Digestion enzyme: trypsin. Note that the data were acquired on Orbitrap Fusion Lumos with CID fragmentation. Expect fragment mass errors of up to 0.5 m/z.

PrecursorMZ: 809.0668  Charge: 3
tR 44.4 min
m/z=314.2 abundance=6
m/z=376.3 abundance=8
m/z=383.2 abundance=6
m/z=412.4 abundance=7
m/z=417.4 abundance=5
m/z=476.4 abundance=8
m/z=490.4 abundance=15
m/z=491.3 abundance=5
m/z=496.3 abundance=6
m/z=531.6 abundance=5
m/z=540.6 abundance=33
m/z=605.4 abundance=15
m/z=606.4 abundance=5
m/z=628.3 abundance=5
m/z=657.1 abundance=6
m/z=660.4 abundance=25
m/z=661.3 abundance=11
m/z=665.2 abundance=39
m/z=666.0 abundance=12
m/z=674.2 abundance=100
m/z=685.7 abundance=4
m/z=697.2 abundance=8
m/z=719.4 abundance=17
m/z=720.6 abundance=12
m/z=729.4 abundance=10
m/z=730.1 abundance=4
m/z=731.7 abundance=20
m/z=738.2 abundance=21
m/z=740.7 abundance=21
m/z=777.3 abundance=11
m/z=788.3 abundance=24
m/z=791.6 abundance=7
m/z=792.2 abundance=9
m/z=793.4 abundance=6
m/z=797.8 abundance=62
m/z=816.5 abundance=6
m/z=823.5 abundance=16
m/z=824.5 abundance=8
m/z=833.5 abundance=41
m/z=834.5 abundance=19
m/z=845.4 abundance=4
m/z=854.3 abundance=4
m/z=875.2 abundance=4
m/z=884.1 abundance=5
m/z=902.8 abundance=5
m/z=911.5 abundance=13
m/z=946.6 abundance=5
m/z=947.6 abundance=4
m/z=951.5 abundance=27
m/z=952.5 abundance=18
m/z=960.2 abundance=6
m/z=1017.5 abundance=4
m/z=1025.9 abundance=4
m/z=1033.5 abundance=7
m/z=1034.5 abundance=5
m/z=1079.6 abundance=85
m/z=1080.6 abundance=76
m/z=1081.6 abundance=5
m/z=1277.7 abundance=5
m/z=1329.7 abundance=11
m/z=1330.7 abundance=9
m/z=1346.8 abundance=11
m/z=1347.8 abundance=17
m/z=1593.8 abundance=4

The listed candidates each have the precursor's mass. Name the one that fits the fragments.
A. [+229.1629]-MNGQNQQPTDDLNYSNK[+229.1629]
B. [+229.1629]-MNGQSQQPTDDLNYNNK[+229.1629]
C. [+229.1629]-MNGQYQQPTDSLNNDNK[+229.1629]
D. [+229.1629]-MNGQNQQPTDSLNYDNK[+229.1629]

C fits best.

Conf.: secure, 99%
Fragment ions: y1 (376.3) | y5++ (417.4) | y2 (490.4) | y2 isotope (491.3) | b7++ (540.6) | y3 (605.4) | y3 isotope (606.4) | b4 (660.4) | b4 isotope (661.3) | y10++ (674.2) | y4 (719.4) | b11-H2O++ (731.7) | y11++ (738.2) | b11++ (740.7) | y5-NH3 (816.5) | b5 (823.5) | b5 isotope (824.5) | y5 (833.5) | y5 isotope (834.5) | y6 (946.6) | b6 (951.5) | b6 isotope (952.5) | b7 (1079.6) | b9 (1277.7) | y10-NH3 (1329.7) | y10-NH3 isotope (1330.7) | y10 (1346.8)